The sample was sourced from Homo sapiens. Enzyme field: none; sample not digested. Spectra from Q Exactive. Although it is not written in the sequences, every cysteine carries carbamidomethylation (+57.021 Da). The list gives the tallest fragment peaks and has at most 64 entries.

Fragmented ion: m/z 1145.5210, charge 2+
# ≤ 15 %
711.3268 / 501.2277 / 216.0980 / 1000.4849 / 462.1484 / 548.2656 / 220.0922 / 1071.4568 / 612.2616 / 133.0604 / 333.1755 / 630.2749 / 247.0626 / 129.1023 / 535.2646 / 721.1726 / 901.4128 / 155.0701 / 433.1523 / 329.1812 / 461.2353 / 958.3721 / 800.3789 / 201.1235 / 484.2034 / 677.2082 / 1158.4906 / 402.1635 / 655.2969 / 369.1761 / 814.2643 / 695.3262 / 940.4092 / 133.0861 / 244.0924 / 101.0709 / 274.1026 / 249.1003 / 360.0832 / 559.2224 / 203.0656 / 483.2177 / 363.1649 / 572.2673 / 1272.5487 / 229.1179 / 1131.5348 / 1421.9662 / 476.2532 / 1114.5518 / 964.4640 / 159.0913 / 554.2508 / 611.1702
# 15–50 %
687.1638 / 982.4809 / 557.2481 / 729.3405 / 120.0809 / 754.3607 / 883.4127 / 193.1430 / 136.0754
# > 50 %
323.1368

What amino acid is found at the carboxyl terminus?
Asparagine (N)

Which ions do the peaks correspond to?
y1 +N = 133.0604; y2 +S = 220.0922; y3 +L = 333.1755; y4 +Q = 461.2353; y5 +S = 548.2656; y6 +F = 695.3262; b2 +EV = 229.1179; b6 = 630.2749; b7 +V = 729.3405; b8 +A = 800.3789; b9 +T = 901.4128; b10 +V = 1000.4849; b11 +M = 1131.5348; y2-NH3 = 203.0656; y10-H2O = 1272.5487; b4-H2O = 369.1761; b5-H2O = 484.2034; b6-H2O = 612.2616; b7-H2O = 711.3268; b9-H2O = 883.4127; b10-H2O = 982.4809; a2 = 201.1235; int(SAD) = 274.1026; int(SQL) = 329.1812; int(FSQ) = 363.1649; int(SADQ) = 402.1635; int(MWD) = 433.1523; imm. Q = 101.0709; imm. F = 120.0809; imm. Y = 136.0754; imm. W = 159.0913

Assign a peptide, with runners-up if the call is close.
EVSADQVATVMWDYFSQLSN (99%)

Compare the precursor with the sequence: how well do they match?
The error is +0.6 ppm relative to the theoretical m/z of 1145.5203.

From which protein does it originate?
Apolipoprotein A-IV (APOA4, P06727), residues 21 to 40.

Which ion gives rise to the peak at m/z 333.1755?
That's y3 at m/z 333.1755, in other words the last 3 residues (LSN), charge 1+.

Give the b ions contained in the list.
b2, b6, b7, b8, b9, b10 and b11.